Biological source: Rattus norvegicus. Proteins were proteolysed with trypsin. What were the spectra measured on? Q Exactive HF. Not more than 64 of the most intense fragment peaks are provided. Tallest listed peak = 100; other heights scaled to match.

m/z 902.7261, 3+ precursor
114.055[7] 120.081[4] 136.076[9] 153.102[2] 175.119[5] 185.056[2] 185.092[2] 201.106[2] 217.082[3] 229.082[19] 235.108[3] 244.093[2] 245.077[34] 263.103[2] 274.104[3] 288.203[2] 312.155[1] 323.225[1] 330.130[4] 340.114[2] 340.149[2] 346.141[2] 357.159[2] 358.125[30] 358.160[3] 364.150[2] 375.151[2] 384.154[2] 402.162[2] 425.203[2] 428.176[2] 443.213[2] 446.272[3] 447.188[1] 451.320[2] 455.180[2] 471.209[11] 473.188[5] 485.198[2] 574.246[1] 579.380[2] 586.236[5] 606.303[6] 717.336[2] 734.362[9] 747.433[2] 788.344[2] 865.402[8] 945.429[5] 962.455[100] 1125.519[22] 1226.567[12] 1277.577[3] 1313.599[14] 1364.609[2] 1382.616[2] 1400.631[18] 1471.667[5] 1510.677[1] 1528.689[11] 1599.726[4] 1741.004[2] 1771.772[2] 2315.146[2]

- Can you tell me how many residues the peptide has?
  The peptide is 25 residues long.

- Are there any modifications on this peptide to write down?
  Yes. What should be reported: acetylation on the N-terminus and carbamidomethylation on C21.

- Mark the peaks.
  175.119 (y1 +R); 288.203 (y2 +L); 446.272 (y4 +SA); 606.303 (y5 +C[+57.0215]); 734.362 (y6 +Q); 865.402 (y7 +M); 962.455 (y8 +P); 1125.519 (y9 +Y); 1226.567 (y10 +T); 1313.599 (y11 +S); 1400.631 (y12 +S); 1471.667 (y13 +A); 1528.689 (y14 +G); 1599.726 (y15 +A); 1771.772 (y17 +GD); 114.055 (b1 +[+42.0106]-A); 229.082 (b2 +D); 358.125 (b3 +E); 471.209 (b4 +I); 586.236 (b5 +D); 717.336 (y6-17); 945.429 (y8-17); 1382.616 (y12-18); 1510.677 (y14-18); 340.114 (b3-18); 330.130 (a3); 443.213 (a4); 217.082 (int DE-28); 235.108 (int DF-28); 244.093 (int GDA); 245.077 (int DE); 263.103 (int DF); 274.104 (int TGD); 340.149 (int DEI-18); 346.141 (int DFT-18); 357.159 (int PMQ); 358.160 (int DEI); 364.150 (int DFT); 375.151 (int TTGD); 473.188 (int DEID); 120.081 (Imm-F); 136.076 (Imm-Y)

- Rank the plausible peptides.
  [+42.0106]-ADEIDFTTGDAGASSTYPMQC[+57.0215]SALR, probability 99%

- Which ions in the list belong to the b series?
  b1, b2, b3, b4 and b5.